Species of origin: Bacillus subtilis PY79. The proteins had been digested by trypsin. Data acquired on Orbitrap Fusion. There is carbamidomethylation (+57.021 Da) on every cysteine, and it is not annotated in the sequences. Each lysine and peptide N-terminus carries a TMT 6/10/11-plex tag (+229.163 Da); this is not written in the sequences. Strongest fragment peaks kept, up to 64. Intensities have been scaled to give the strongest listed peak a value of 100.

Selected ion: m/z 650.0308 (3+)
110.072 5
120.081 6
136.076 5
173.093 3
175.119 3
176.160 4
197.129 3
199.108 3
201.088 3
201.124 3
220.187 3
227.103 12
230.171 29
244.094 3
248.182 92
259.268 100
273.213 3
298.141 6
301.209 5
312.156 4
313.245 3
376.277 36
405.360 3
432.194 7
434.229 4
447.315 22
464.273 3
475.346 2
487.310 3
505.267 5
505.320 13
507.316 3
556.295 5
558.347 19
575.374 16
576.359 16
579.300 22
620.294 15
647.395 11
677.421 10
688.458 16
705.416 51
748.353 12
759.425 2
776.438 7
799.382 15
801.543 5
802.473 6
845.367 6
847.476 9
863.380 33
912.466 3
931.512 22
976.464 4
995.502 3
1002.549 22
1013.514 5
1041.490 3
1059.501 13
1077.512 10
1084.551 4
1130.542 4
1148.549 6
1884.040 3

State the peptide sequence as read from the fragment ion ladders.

Precursor at m/z 650.0308 and 3+, hence neutral mass 1947.071 Da.

y series, read from the C-terminus, starting from water plus a proton (19.018):
y1 376.277: +357.259 = K(+229.16)
y2 505.320: +129.043 = E
y3 576.359: +71.039 = A
y4 647.395: +71.036 = A
y5 776.438: +129.043 = E
y6 847.476: +71.038 = A
From the end of the y ladder to the whole peptide (MH+): 1100.60 = a gap (residues unknown)

b fragments, read from the N-terminus, starting with one proton (1.007):
b(n) 558.347: +557.340 = a gap (residues unknown)
b(n) 705.416: +147.069 = F
b(n) 802.473: +97.057 = P
b(n) 931.512: +129.039 = E
b(n) 1002.549: +71.037 = A

Joining the ladders at b 1002.549 and y 847.476: 99.06 = V

Combined: <557.340>FPEAVAEAAEK. These steps give only the mass of each gap.

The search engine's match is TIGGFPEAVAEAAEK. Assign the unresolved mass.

The gap of 557.340 is [+229.1629]-TIGG, calculated 557.338.
The peptide's calculated mass is 1947.072 Da.

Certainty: near certain, 99%
Interpreted peaks:
m/z 120.081: F immonium
m/z 230.171: cleaved tag
m/z 298.141: internal PEA
m/z 376.277: y1+
m/z 487.310: y2-H2O+
m/z 505.320: y2+
m/z 558.347: b4+
m/z 576.359: y3+
m/z 647.395: y4+
m/z 677.421: a5+
m/z 705.416: b5+
m/z 776.438: y5+
m/z 802.473: b6+
m/z 847.476: y6+
m/z 931.512: b7+
m/z 1002.549: b8+
Probable second peptide in the scan: GM[+15.9949]ADQDITAILQAK, 3+, precursor 650.36. Ions: b2+ 434.229, y2+ 447.315, b3+ 505.267, y3+ 575.374, b4+ 620.294, y4+ 688.458, b5+ 748.353, y5+ 801.543, b6+ 863.380, b7+ 976.464, b8+ 1077.512, b9+ 1148.549